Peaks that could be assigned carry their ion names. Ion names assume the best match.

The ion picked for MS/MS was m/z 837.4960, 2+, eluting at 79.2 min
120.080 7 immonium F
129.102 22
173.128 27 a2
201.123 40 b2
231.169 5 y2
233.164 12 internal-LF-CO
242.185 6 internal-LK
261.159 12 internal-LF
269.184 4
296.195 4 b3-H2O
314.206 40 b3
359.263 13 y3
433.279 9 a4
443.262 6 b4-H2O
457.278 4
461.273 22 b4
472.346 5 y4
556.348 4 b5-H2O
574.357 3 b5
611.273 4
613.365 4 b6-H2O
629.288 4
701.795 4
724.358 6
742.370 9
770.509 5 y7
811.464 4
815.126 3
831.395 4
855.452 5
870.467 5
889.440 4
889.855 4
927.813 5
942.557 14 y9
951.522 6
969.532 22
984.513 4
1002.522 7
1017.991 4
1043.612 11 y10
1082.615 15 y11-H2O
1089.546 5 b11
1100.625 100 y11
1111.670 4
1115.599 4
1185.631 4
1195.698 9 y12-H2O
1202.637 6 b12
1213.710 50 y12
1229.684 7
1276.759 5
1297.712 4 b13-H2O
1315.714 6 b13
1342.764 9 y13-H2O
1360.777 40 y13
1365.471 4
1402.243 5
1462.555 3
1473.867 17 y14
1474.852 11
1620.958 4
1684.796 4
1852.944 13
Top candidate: TVLFLGTGDGQLLKVI (confident)
Modified residues: none
Chemical formula: C78H132N18O22
Theoretical neutral mass: 1672.9764 Da
Precursor mass error: +0.7 ppm
Bond coverage: 11 of 15
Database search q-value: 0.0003
Protein: Plexin-C1 (PLXNC1, A0A3Q1LTZ7)
Protein positions: 391-406
Neutral mass: 1672.977 Da

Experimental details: The material is from Bos taurus. Peptides analyzed as is, no protease digest.